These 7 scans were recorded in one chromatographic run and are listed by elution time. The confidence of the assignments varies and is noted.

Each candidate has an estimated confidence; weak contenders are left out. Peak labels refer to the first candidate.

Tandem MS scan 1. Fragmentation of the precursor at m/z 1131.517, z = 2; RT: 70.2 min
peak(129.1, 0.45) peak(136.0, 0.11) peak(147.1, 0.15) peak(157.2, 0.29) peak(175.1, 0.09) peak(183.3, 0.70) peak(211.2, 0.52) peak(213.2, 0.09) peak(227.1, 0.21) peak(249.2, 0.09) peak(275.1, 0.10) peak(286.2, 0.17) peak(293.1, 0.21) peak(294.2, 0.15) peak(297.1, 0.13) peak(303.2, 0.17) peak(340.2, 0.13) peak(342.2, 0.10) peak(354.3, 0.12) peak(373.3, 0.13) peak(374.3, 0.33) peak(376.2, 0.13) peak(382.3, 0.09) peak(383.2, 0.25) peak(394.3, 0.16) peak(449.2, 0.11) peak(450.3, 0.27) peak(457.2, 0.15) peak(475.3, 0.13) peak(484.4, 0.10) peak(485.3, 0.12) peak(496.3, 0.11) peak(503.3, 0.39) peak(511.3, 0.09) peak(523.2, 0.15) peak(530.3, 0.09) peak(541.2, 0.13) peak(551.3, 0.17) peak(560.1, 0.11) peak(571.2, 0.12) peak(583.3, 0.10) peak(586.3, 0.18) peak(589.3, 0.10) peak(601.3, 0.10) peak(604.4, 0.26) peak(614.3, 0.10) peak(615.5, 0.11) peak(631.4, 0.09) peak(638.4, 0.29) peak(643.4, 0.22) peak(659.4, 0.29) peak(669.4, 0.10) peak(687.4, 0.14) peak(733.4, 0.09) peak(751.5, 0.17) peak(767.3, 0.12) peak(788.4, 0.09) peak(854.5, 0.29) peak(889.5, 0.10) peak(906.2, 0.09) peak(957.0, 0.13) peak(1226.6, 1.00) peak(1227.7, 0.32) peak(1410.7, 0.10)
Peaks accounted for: {"a2": 129.1, "Y immonium": 136.0, "y1": 147.1, "b2": 157.2, "b3": 286.2, "y3": 303.2, "b4": 383.2, "y4": 450.3, "b5": 496.3, "y5": 551.3, "a6": 631.4, "y6": 638.4, "b6": 659.4, "y12++": 687.4, "y7": 767.3, "b7": 788.4, "y8": 854.5, "b8": 889.5, "y11": 1226.6, "y11 13C": 1227.7}
What it could be:
* GVEPIYETM[Oxidation]PGW[Dioxidation]SESTFGVK: 0.85
Calculated monoisotopic mass: 2261.0198 Da
Explained intensity: 41%
Order not fixed by the main ion series: G1-V2, P10-W12, G18-V19

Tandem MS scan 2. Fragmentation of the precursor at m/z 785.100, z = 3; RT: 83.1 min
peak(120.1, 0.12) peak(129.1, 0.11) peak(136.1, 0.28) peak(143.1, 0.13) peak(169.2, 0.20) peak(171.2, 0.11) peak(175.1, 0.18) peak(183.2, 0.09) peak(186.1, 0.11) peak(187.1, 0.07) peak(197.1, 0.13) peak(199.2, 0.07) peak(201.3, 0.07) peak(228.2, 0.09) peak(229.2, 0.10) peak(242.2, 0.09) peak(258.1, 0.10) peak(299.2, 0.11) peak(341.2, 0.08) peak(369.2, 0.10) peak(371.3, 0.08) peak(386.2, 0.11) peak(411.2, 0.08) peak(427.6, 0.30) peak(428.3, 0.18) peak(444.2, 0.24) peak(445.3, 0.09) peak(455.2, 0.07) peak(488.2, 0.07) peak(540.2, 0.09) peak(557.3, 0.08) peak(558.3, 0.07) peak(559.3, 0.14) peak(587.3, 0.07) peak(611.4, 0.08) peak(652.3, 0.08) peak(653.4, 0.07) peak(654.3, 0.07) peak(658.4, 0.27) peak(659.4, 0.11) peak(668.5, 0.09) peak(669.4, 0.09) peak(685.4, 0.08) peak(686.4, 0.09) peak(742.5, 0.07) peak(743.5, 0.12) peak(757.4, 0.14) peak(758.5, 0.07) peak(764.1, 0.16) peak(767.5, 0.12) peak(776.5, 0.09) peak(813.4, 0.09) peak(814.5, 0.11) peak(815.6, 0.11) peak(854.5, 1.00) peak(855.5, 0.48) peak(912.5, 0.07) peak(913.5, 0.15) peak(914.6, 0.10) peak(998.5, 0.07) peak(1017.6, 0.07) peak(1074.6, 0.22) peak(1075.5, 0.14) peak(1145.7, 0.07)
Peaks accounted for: {"Y immonium": 136.1, "a2": 143.1, "b2": 171.2, "y1": 175.1, "b3": 299.2, "b4-NH3": 411.2, "b7++ or y8++": 427.6, "y4": 444.2, "y4 13C": 445.3, "y5": 559.3, "b6-NH3": 652.3, "y6": 658.4, "y6 13C": 659.4, "y7": 757.4, "y7 13C": 758.5, "y8 or b7": 854.5, "a8": 913.5, "b9": 998.5, "y9": 1017.6, "y10": 1074.6, "y10 13C": 1075.5, "y11": 1145.7}
What it could be:
* GIQEQLK[Carbamidomethyl]SGPLAGYPVVDLGVR: 0.70

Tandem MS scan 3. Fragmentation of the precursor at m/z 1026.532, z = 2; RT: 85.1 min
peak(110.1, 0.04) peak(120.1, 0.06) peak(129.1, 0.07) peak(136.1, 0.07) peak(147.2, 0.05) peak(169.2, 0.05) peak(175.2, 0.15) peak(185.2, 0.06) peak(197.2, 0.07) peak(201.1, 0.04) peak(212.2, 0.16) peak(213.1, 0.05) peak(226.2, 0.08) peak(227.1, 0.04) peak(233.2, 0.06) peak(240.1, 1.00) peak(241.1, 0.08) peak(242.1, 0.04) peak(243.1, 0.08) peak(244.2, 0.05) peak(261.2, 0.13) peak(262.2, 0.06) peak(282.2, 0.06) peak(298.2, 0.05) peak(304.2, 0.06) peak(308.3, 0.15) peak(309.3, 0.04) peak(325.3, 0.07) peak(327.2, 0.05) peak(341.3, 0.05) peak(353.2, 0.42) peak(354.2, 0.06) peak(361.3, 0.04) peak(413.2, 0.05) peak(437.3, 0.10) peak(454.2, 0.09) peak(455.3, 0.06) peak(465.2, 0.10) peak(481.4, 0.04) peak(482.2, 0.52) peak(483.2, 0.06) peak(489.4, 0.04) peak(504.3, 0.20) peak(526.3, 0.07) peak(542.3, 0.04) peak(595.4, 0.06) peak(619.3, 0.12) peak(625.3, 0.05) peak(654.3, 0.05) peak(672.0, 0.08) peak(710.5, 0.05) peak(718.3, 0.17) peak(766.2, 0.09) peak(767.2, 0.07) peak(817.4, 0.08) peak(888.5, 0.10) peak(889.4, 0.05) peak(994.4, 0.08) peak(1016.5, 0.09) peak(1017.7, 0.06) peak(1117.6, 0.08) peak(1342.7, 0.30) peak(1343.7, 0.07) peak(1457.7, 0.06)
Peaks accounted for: {"y1": 175.2, "a2": 212.2, "b2": 240.1, "y2": 304.2, "a3": 325.3, "b3": 353.2, "b3 13C": 354.2, "a4": 454.2, "b4-NH3": 465.2, "b4": 482.2, "b4 13C": 483.2, "y4": 504.3, "b5": 595.4, "y5": 619.3, "y12++": 672.0, "b6": 710.5, "y6": 718.3, "y7": 817.4, "y8": 888.5, "y8 13C": 889.4, "y9": 1016.5, "y10": 1117.6, "y12": 1342.7, "y12 13C": 1343.7, "y13": 1457.7}
What it could be:
* [Delta:H(2)C(2)]-VNIEIDPQTQAVVDTVER: 0.90
Calculated monoisotopic mass: 2051.0535 Da
Explained intensity: 63%
Order not fixed by the main ion series: V1-N2, P7-Q8, T15-V16

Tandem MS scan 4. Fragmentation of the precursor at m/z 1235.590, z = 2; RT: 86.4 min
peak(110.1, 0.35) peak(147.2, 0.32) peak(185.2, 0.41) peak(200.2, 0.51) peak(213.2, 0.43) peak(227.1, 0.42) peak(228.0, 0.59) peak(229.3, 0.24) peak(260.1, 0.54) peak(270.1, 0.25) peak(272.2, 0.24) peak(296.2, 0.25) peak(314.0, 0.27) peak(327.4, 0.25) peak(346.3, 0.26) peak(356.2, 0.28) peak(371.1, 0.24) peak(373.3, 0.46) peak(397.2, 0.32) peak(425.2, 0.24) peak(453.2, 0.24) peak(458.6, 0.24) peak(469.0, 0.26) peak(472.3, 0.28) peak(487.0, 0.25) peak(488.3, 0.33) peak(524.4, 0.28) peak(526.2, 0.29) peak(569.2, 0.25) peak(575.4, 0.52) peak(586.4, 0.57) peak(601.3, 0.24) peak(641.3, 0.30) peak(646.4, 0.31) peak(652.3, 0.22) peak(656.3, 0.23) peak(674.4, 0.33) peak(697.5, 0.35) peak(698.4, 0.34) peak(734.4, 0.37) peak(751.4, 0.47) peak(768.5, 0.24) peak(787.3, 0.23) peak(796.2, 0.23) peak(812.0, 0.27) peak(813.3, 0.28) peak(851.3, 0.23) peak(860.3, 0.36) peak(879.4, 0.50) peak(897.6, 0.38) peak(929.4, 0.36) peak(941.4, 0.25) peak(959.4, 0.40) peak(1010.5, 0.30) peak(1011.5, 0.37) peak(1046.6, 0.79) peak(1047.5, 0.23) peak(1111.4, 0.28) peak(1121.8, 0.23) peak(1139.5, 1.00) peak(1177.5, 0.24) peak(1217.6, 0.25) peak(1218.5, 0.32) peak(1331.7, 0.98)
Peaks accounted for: {"H immonium": 110.1, "y1": 147.2, "a2": 200.2, "b2": 228.0, "y2": 260.1, "b3": 327.4, "y3-NH3": 356.2, "y3": 373.3, "b4-NH3": 425.2, "y4": 472.3, "y5": 586.4, "b7": 751.4, "b8": 879.4, "y16++": 929.4, "b9": 1010.5, "y9": 1046.6, "y9 13C": 1047.5, "a10": 1111.4, "b10": 1139.5, "y10": 1177.5, "y11-NH3": 1217.6, "b11-H2O": 1218.5, "y12": 1331.7}
What it could be:
* NIVDGN[Deamidated]HQMEPGMPESFNVLLK: 0.85
Calculated monoisotopic mass: 2469.1668 Da
Explained intensity: 45%
Order not fixed by the main ion series: N1-I2, D4-N6, P11-G12, P14-F17

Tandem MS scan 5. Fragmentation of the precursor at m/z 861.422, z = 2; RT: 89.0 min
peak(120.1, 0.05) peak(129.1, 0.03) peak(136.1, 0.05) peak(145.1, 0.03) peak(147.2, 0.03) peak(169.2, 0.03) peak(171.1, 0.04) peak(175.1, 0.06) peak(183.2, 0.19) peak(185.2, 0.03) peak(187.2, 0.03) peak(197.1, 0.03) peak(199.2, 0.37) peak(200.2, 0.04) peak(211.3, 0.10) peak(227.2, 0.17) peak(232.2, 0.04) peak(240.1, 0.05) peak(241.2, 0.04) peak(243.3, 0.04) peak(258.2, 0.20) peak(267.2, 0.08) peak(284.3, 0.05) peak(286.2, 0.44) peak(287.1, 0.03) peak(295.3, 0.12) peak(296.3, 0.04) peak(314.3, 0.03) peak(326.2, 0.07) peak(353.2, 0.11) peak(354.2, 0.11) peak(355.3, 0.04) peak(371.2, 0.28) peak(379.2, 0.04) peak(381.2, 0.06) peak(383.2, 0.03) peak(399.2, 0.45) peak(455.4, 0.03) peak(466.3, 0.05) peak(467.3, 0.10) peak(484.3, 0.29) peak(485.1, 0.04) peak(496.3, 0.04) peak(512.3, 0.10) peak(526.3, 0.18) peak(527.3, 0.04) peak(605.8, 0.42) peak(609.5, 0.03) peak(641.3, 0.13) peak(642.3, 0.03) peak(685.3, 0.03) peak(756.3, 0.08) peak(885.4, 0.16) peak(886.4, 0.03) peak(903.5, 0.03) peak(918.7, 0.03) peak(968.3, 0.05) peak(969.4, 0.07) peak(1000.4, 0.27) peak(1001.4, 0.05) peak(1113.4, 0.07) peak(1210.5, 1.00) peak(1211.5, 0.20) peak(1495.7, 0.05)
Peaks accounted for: {"F immonium": 120.1, "y1": 175.1, "a2": 199.2, "b2": 227.2, "y2": 232.2, "a3": 314.3, "a4": 371.2, "y3": 379.2, "b4-H2O": 381.2, "b4": 399.2, "a5": 484.3, "b5": 512.3, "y4": 526.3, "y4 13C": 527.3, "y10++": 605.8, "b6": 609.5, "y5": 641.3, "y5 13C": 642.3, "y6": 756.3, "y7": 885.4, "y7 13C": 886.4, "y8": 1000.4, "y8 13C": 1001.4, "y9": 1113.4, "y10": 1210.5, "y10 13C": 1211.5, "y13": 1495.7}
What it could be:
* LLN[Deamidated]GIPIDEDDFFGR: 0.95
Calculated monoisotopic mass: 1720.8308 Da
Explained intensity: 65%
Order not fixed by the main ion series: N3-G4

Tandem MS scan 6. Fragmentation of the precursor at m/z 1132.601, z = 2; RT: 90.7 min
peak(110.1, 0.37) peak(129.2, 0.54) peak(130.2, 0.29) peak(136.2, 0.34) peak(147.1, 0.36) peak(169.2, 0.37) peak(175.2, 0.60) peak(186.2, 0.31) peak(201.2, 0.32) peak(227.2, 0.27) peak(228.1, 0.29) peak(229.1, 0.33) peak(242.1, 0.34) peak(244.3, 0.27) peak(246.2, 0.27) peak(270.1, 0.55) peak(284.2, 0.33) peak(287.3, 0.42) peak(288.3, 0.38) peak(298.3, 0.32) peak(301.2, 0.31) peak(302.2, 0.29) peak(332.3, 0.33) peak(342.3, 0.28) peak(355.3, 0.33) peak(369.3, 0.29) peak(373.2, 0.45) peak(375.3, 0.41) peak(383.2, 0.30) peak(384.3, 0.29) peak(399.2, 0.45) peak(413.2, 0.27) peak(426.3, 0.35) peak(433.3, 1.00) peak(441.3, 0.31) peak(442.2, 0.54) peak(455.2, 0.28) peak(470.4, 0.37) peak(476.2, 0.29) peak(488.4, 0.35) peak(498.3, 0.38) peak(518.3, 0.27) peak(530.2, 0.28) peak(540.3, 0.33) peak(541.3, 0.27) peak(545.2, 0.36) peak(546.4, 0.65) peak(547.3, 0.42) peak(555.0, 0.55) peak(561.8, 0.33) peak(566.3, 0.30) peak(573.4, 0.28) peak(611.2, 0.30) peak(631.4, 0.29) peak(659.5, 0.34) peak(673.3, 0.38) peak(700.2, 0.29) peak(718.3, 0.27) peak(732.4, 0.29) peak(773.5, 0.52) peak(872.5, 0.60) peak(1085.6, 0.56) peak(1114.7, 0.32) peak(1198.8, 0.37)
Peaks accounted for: {"y1-H2O": 129.2, "Y immonium": 136.2, "y1": 147.1, "y2": 332.3, "b4": 373.2, "y3": 433.3, "b5-H2O": 442.2, "a6": 545.2, "y4": 546.4, "b6": 573.4, "y5": 659.5, "b7-H2O": 718.3, "y6": 773.5, "y7": 872.5, "y10": 1085.6, "y11": 1198.8}
What it could be:
* GPMSSLYGSDALGGVVNIITK[Carbamidomethyl]K: 0.90
Calculated monoisotopic mass: 2263.1882 Da
Explained intensity: 32%
Order not fixed by the main ion series: G1-S4, S5-L6, Y7-A11, G13-V15

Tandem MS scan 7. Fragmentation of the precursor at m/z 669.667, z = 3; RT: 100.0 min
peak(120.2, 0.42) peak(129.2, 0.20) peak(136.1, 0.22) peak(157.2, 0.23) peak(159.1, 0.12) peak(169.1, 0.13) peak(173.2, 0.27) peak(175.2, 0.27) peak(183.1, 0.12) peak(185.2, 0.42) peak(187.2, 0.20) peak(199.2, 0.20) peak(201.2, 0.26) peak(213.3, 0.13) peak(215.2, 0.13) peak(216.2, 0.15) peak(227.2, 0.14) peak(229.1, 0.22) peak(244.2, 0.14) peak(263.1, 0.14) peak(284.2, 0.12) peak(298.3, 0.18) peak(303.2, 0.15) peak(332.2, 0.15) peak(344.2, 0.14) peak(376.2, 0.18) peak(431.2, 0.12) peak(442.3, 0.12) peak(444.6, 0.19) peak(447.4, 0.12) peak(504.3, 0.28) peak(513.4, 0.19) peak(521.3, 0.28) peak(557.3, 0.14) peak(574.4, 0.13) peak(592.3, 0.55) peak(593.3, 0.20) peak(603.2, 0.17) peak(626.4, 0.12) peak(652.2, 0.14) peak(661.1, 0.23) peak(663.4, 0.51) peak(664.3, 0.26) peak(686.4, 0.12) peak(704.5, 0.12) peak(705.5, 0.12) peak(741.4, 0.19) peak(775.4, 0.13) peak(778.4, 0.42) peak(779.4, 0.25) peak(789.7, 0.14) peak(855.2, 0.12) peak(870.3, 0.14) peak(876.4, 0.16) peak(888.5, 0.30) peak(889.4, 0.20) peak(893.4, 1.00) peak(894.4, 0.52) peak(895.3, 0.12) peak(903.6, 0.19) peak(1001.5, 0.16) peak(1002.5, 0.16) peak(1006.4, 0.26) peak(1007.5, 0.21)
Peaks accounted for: {"a2 or y1-H2O": 157.2, "y1": 175.2, "b2": 185.2, "b3": 298.3, "y2": 303.2, "y5++": 332.2, "y7++": 447.4, "b5": 513.4, "y3": 521.3, "y4": 592.3, "y4 13C": 593.3, "b6": 626.4, "y5": 663.4, "y5 13C": 664.3, "b7": 741.4, "y6": 778.4, "y6 13C": 779.4, "y7-NH3": 876.4, "b8": 888.5, "b8 13C": 889.4, "y7": 893.4, "y7 13C": 894.4, "b9": 1001.5, "y8": 1006.4, "y8 13C": 1007.5}
What it could be:
* IAISQLDM[Oxidation]LLDDAAW[Dioxidation]QR: 0.90
Calculated monoisotopic mass: 2005.9779 Da
Explained intensity: 53%
Order not fixed by the main ion series: I1-A2, S4-Q5

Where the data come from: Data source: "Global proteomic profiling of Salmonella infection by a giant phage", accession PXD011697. Sample: Salmonella phage SPN3US. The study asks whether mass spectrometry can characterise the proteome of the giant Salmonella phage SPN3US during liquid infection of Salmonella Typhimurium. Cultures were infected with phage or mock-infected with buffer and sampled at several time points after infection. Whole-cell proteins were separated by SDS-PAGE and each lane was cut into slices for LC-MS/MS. Experimental condition: material: cells; medium: M9CA medium with glucose. Proteolysis was carried out with trypsin. Acquired on Orbitrap Fusion Lumos. The fragment scans are low resolution (about ±0.5 m/z).